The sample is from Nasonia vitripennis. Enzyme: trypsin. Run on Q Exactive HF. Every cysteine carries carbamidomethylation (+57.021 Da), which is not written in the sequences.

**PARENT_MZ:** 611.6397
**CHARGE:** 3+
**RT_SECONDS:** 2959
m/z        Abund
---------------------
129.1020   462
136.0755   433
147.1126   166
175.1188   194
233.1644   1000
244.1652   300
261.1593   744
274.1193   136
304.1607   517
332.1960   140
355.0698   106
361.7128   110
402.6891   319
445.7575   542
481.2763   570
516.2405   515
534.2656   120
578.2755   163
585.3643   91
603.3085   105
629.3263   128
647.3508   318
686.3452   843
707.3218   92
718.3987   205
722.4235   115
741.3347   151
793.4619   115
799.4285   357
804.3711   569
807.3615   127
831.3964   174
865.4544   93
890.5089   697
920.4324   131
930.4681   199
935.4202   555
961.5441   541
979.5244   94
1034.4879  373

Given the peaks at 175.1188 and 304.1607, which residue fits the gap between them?
The spacing comes out at 129.0419. That corresponds to glutamate (E), residue mass 129.0426.

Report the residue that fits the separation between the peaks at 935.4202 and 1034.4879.
For a gap of 99.0677, the match is valine (V), with residue mass 99.0684.

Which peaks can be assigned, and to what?
175.1188 y1 +R
304.1607 y2 +E
516.2405 y4 +PD
629.3263 y5 +I
686.3452 y6 +G
799.4285 y7 +I
807.3615 b7
935.4202 b9 +AG
1034.4879 b10 +V

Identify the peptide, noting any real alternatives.
THPNVEEAGVIGIPDER 90%
Probable second peptide in the scan: FIAPAHVELPK (2+), giving y1 147.1126, y2 244.1652, b2 261.1593, b3 332.1960, b8 865.4544, y8 890.5089, y9 961.5441